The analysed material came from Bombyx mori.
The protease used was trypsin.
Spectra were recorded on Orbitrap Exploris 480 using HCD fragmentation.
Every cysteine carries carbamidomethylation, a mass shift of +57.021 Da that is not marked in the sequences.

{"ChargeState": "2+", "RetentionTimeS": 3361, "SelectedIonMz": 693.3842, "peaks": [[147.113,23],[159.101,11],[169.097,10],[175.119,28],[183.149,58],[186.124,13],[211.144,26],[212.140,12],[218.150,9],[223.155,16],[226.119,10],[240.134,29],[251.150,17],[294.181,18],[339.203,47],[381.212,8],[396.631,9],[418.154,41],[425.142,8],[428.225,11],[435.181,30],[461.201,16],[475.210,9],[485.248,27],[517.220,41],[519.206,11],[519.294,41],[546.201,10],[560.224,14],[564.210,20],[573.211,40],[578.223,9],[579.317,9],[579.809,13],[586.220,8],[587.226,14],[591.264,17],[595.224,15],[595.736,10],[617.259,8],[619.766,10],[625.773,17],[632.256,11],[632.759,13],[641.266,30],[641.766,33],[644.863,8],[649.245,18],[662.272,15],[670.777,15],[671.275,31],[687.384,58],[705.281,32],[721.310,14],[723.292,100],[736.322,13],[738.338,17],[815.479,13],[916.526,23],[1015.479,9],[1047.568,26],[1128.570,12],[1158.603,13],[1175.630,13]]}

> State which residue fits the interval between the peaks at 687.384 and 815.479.
Delta = 128.095; match: lysine (K) (residue mass 128.095).

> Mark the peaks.
y1 +K 147.113 | y2 +F 294.181 | y4 +PQ 519.294 | y6 +PA 687.384 | y7 +K 815.479 | y8 +T 916.526 | y9 +M 1047.568 | y10 +Q 1175.630 | y11++ +L 644.863 | b2 +PL 211.144 | b3 +Q 339.203 | y10-NH3 1158.603 | y10-H2O++ 579.317 | y10-NH3++ 579.809 | a2 183.149

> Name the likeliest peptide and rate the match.
PLQMTKPAPQFK - 0.99

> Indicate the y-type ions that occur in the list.
y1, y2, y4, y6, y7, y8, y9, y10 and y11.